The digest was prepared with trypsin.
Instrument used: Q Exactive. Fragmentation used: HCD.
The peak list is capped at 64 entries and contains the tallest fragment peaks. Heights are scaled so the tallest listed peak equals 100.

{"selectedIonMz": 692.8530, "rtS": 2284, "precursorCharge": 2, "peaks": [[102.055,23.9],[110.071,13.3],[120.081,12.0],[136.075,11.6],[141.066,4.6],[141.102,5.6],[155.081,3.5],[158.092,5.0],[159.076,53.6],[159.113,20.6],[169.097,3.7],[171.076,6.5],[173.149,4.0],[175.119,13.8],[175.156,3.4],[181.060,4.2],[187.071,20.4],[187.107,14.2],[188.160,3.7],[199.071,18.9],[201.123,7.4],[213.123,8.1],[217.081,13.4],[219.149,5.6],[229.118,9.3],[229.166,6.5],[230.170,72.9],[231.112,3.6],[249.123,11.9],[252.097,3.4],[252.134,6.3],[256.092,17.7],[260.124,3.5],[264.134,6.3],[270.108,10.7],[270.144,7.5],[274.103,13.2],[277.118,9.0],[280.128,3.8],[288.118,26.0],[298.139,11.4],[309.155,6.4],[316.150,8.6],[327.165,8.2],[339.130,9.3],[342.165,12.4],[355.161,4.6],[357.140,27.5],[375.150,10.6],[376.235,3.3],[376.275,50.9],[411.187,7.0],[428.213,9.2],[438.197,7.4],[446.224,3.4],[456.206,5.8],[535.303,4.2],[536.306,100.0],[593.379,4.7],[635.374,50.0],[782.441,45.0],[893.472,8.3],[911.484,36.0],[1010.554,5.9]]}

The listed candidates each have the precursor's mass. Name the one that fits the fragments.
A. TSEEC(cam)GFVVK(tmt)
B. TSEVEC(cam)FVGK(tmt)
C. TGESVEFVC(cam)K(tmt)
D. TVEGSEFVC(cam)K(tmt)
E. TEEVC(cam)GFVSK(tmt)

Selected: C, TGESVEFVC(cam)K(tmt).

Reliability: very high, 99%
Peaks accounted for:
102.055 immonium E
120.081 immonium F
141.066 b2-H2O
159.076 b2
159.113 internal SV-CO
169.097 internal SV-H2O
187.071 internal GE
187.107 internal SV
199.071 internal ES-H2O
201.123 internal VE-CO
217.081 internal ES
229.118 internal VE
230.170 tag ion
249.123 internal EF-CO
256.092 internal GES-H2O
260.124 a3
270.108 b3-H2O
274.103 internal GES
277.118 internal EF
288.118 b3
298.139 internal ESV-H2O
316.150 internal ESV
357.140 b4-H2O
375.150 b4
376.275 y1
456.206 b5-H2O
536.306 y2
635.374 y3
782.441 y4
893.472 y5-H2O
911.484 y5
1010.554 y6